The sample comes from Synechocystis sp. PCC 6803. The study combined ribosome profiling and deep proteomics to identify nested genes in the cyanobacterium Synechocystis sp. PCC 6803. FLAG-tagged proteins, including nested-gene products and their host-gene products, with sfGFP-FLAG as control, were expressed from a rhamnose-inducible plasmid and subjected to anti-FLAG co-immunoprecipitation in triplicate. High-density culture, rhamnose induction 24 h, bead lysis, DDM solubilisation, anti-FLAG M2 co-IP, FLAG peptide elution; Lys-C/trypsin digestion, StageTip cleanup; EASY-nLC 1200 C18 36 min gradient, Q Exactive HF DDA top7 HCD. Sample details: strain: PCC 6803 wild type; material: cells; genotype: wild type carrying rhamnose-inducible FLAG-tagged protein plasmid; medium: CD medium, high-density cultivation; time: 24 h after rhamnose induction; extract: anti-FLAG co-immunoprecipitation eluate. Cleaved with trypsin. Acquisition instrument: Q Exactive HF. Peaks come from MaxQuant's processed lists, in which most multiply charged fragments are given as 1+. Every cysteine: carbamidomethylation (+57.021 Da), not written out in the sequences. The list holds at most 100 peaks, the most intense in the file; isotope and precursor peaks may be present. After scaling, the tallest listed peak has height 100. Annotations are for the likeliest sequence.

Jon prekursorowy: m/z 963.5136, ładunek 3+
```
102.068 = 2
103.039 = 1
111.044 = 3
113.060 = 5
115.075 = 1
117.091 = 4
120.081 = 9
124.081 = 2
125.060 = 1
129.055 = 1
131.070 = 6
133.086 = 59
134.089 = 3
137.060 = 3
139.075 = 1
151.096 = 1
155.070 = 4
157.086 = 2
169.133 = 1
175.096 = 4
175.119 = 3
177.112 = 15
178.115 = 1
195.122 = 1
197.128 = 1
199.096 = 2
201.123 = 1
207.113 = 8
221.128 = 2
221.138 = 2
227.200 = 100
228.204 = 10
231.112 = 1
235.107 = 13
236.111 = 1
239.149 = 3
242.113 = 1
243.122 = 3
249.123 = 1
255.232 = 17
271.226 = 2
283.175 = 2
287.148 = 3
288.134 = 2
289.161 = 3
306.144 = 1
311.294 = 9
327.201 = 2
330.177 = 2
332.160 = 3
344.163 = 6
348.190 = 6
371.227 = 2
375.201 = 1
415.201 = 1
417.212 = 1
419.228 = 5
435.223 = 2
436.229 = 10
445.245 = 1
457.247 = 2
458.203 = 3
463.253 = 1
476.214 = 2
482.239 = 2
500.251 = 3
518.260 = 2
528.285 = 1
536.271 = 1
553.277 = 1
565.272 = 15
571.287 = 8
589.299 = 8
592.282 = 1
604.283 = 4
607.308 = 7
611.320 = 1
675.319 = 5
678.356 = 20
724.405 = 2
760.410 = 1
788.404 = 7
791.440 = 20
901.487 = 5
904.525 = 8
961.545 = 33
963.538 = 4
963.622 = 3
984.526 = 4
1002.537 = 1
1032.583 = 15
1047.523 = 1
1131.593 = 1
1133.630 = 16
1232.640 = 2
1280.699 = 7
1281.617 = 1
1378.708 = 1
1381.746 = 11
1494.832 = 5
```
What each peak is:
120.081 immonium F
175.119 y1
207.113 a2
235.107 b2
236.111 b2 13C
289.161 y2
344.163 PVM(ox) internal
348.190 b3
415.201 APVM(ox) internal
417.212 b4-H2O
435.223 b4
436.229 y3
445.245 IM(ox)AL internal
457.247 PVM(ox)I internal
463.253 LTFT internal
518.260 b5-H2O
536.271 b5
565.272 y4
589.299 b6-H2O
604.283 PVM(ox)IM(ox) internal
607.308 b6
675.319 PVM(ox)IM(ox)A internal
678.356 y5
791.440 y6
904.525 y7
961.545 y8
1032.583 y9
1133.630 y10
1280.699 y11
1281.617 b12
1381.746 y12
1494.832 y13
Candidate: SFLSTAPVM(ox)IM(ox)ALLTFTAGILIEFNR (high)
Modifications: oxidation on M9 and oxidation on M11
Chemical formula: C133H214N30O37S2
Precursor error: -1.3 ppm
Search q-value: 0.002
Protein: Photosystem I reaction center subunit IX (psaJ, Q55329)
Residues: 6-31
Precursor neutral mass: 2887.519 Da
Residues whose order the peaks leave open: S1-F2, P7-A12